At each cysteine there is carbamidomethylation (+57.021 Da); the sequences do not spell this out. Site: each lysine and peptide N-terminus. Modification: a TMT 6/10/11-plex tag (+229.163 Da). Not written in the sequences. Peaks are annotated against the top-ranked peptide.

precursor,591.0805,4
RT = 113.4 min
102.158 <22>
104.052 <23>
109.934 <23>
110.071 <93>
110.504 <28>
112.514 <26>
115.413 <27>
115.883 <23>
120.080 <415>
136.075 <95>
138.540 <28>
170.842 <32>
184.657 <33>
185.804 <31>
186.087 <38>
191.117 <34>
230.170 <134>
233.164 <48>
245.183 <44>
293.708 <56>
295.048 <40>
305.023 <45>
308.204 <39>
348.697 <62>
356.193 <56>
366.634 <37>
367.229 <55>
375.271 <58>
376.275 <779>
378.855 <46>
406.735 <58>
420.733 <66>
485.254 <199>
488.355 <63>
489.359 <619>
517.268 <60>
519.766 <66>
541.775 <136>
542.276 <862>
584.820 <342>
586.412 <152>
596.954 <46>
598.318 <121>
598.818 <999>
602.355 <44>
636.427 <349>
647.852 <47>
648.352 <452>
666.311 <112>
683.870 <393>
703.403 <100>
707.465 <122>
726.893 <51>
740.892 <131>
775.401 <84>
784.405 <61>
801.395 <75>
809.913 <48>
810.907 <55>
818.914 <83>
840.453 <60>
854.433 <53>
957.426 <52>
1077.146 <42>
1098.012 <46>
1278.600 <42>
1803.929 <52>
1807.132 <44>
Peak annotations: 376.275 is y1 +K, 489.359 is y2 +L, 245.183 is y2 2+, 636.427 is y3 +F, 707.465 is y4 +A, 602.355 is b4, 703.403 is b5 +T, 840.453 is b6 +H, 420.733 is b6 2+, 485.254 is b7 2+ +E, 542.276 is b8 2+ +N, 598.818 is b9 2+ +I, 648.352 is b10 2+ +V, 683.870 is b11 2+ +A, 740.892 is b12 2+ +N, 784.405 is b13 2+ +S, 775.401 is b13-H2O 2+, 818.914 is b14-H2O 2+, 854.433 is b15-H2O 2+, 186.087 is int. AN, 104.052 is M immonium, 110.071 is H immonium, 120.080 is F immonium, 230.170 is intact tag
Putative peptide: GAMLTHENIVANSSAFLK
Estimated confidence: very strong, 99%
Modifications: only the fixed ones
Calculated monoisotopic mass: 2360.2928 Da
Explained intensity: 70%
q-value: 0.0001

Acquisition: The sample was sourced from Felis catus. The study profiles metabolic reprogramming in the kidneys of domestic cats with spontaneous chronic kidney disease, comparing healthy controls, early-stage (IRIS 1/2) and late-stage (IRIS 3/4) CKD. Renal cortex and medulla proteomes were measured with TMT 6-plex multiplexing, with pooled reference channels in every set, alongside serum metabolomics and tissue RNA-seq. Experimental condition: material: kidney medulla. Proteins were proteolysed with trypsin. MS used: Orbitrap Fusion Lumos.